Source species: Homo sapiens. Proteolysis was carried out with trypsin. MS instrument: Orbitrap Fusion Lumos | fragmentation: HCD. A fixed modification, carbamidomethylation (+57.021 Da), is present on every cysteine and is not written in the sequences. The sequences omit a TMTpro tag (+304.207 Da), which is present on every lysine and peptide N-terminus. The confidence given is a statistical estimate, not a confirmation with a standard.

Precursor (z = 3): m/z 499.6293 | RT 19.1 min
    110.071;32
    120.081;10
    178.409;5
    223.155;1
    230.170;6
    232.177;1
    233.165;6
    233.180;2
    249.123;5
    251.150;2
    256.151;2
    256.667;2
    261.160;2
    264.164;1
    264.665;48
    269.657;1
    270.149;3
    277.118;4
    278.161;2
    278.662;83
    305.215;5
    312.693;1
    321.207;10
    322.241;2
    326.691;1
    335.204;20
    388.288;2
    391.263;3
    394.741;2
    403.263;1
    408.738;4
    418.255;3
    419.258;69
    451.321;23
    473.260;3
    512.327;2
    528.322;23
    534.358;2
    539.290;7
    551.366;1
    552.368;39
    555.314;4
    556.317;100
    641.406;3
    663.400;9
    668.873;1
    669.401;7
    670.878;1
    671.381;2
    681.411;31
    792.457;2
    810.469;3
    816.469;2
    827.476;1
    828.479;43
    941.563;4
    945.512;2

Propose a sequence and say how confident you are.
NHLFETK (0.99)

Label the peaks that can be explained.
m/z 110.071: imm(H)
m/z 120.081: imm(F)
m/z 223.155: HL-CO internal
m/z 233.165: LF-CO internal
m/z 249.123: FE-CO internal
m/z 251.150: HL internal
m/z 261.160: LF internal
m/z 269.657: b2-H2O^2
m/z 270.149: b2-NH3^2
m/z 277.118: FE internal
m/z 278.662: b2^2
m/z 305.215: whole tag
m/z 326.691: b3-NH3^2
m/z 335.204: b3^2
m/z 391.263: a1
m/z 408.738: b4^2
m/z 419.258: b1
m/z 451.321: y1
m/z 473.260: b5^2
m/z 528.322: a2
m/z 534.358: y2-H2O
m/z 539.290: b2-NH3
m/z 552.368: y2
m/z 556.317: b2
m/z 641.406: a3
m/z 663.400: y3-H2O
m/z 669.401: b3
m/z 681.411: y3
m/z 810.469: y4-H2O
m/z 816.469: b4
m/z 828.479: y4
m/z 941.563: y5
m/z 945.512: b5

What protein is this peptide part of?
Peptidyl-prolyl cis-trans isomerase FKBP3 (FKBP3, Q00688), residues 64 to 70.

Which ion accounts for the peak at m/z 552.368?
Identity of m/z 552.368: y2 - the last 2 residues (TK), charge 1+.